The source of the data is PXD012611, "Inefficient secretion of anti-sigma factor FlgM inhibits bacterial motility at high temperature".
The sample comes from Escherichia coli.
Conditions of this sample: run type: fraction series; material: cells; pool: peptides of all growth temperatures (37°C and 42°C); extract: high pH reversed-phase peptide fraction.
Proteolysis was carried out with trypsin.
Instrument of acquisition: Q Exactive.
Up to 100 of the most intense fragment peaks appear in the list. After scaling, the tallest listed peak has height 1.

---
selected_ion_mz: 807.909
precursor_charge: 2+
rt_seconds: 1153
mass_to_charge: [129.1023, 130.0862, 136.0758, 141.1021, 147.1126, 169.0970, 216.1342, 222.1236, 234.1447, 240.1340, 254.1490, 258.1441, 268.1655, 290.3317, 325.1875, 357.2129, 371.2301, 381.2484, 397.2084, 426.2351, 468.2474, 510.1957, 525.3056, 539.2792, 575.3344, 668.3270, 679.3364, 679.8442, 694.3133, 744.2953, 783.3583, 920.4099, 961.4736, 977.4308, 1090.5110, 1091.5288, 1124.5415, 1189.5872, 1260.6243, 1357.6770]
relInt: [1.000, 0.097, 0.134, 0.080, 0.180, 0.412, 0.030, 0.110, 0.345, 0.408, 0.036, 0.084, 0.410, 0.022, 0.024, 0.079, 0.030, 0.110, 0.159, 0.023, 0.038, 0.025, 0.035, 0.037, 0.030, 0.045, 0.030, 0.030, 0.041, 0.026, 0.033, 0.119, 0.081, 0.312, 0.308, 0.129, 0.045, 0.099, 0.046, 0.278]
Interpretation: EKPAVLGHDEAAYSK - very strong
Modifications: none
Theoretical neutral mass: 1613.8049 Da
Intensity explained: 88%
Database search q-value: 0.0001
Protein: Peptidoglycan-associated lipoprotein (pal, P0A913)
Residues: 151-165
Measured neutral mass: 1613.803 Da
Stretches of unproven order: E1-K2
Explained peaks: 129.1023 y1-H2O; 169.0970 int. PA; 268.1655 int. PAV; 240.1340 b2-H2O; 234.1447 y2; 977.4308 y9; 1090.5110 y10; 1357.6770 y13; 147.1126 y1; 397.2084 y3; 136.0758 imm(Y); 920.4099 y8; 381.2484 int. PAVL; 1189.5872 y11; 130.0862 y1-NH3; 258.1441 b2; 141.1021 int. PA-CO; 1260.6243 y12; 668.3270 y6; 468.2474 y4; 539.2792 y5; 525.3056 b5; 783.3583 y7; 679.8442 y13 2+ isotope; 679.3364 y13 2+; 575.3344 int. PAVLGH; 216.1342 y2-H2O; 426.2351 b4